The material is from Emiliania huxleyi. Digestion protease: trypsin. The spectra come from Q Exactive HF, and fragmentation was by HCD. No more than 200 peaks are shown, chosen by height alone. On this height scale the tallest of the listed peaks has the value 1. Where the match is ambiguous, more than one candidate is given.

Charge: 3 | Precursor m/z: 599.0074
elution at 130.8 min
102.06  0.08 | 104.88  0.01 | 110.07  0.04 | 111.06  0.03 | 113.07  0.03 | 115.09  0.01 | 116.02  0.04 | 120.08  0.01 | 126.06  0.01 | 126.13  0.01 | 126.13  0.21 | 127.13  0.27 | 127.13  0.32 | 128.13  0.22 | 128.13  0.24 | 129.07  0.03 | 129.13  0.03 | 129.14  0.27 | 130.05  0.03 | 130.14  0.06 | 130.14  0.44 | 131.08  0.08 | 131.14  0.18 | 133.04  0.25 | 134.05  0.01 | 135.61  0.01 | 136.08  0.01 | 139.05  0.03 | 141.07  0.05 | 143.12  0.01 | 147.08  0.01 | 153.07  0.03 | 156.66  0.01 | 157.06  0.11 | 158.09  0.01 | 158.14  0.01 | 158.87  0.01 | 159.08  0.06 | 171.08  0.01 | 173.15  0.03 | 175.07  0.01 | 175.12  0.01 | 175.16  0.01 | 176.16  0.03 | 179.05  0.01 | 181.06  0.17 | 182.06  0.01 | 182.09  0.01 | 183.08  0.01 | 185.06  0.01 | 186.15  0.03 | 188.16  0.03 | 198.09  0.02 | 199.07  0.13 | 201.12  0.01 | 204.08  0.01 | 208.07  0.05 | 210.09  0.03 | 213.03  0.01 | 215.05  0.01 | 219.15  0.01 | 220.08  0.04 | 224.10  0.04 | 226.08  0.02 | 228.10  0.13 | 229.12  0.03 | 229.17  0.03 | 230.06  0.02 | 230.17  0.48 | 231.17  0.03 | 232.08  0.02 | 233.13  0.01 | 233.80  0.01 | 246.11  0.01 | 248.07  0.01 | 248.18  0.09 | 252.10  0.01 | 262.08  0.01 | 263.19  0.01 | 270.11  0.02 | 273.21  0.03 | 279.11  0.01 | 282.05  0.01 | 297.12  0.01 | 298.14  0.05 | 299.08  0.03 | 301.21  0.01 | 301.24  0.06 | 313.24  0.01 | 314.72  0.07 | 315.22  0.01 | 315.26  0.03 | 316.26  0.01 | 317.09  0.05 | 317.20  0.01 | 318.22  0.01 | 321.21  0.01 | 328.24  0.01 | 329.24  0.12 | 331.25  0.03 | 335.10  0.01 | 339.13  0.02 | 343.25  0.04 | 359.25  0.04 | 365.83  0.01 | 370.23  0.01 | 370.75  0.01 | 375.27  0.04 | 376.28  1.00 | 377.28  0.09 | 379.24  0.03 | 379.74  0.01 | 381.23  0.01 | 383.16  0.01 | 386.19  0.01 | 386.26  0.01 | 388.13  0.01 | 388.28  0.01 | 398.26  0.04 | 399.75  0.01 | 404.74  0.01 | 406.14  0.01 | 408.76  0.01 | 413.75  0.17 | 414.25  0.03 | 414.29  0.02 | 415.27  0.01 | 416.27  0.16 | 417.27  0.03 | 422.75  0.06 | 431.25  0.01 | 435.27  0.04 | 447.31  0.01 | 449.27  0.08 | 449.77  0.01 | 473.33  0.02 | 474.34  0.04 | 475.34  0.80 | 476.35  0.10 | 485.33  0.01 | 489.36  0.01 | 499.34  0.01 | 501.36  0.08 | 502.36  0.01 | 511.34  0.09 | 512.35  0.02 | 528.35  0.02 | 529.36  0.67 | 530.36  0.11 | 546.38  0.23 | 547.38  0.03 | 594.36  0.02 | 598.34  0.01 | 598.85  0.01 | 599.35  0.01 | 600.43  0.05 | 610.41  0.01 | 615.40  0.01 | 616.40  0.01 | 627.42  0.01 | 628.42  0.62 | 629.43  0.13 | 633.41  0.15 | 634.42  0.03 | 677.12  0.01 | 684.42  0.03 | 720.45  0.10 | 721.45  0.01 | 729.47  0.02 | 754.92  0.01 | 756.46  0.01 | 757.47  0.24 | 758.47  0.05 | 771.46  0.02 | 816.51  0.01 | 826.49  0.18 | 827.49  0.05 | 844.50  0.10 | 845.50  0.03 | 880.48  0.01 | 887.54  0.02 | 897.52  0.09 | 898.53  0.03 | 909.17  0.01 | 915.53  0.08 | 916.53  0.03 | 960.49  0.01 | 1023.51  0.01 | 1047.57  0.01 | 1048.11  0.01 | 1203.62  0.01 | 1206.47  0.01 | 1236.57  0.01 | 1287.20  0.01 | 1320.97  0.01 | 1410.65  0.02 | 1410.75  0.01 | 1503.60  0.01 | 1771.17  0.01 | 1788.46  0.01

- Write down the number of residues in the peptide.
  13 residues long.

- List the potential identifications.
  #1 (tmt)-VSLVESAC(cam)SSAVK(tmt) 99%

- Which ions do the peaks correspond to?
  376.28 is y1 | 475.34 is y2 | 529.36 is b3 | 628.42 is b4 | 230.17 is whole tag | 130.14 is tag reporter | 127.13 is tag reporter | 129.14 is tag reporter | 127.13 is tag reporter | 133.04 is immonium C(cam) | 128.13 is tag reporter | 757.47 is b5 | 546.38 is y3 | 128.13 is tag reporter | 126.13 is tag reporter | 131.14 is tag reporter | 826.49 is b6-H2O | 416.27 is b2 | 633.41 is y4 | 228.10 is int(SSA-H2O) | 629.43 is b4 isotope | 329.24 is b1 | 530.36 is b3 isotope | 157.06 is int(SS-H2O) | 476.35 is y2 isotope | 844.50 is b6 | 720.45 is y5 | 377.28 is y1 isotope | 511.34 is b3-H2O | 897.52 is b7-H2O | 501.36 is a3 | 102.06 is immonium E | 915.53 is b7 | 131.08 is int(SA-CO) | 130.14 is tag reporter | 301.24 is a1 | 159.08 is int(SA) | 827.49 is b6-H2O isotope | 317.09 is int(C(cam)SS-H2O) | 141.07 is int(SA-H2O) | 758.47 is b5 isotope | 600.43 is a4 | 220.08 is int(C(cam)S-CO) | 398.26 is b2-H2O | 359.25 is y1-NH3 | 547.38 is y3 isotope | 231.17 is whole tag isotope | 229.12 is int(VE) | 845.50 is b6 isotope | 129.13 is tag reporter | 916.53 is b7 isotope | 634.42 is y4 isotope | 898.53 is b7-H2O isotope | 417.27 is b2 isotope | 230.06 is int(C(cam)S-H2O) | 232.08 is int(AC(cam)) | 512.35 is b3-H2O isotope | 729.47 is a5 | 887.54 is a7 | 721.45 is y5 isotope | 248.07 is int(C(cam)S) | 615.40 is y4-H2O | 175.07 is int(SS) | 126.13 is tag reporter | 147.08 is int(SS-CO) | 880.48 is y6 | 610.41 is b4-H2O | 502.36 is a3 isotope | 816.51 is a6 | 246.11 is int(SSA) | 204.08 is int(AC(cam)-CO) | 335.10 is int(C(cam)SS) | 134.05 is immonium C(cam) isotope | 201.12 is int(SL) | 388.28 is a2 | 406.14 is int(SAC(cam)S) | 616.40 is y4-H2O isotope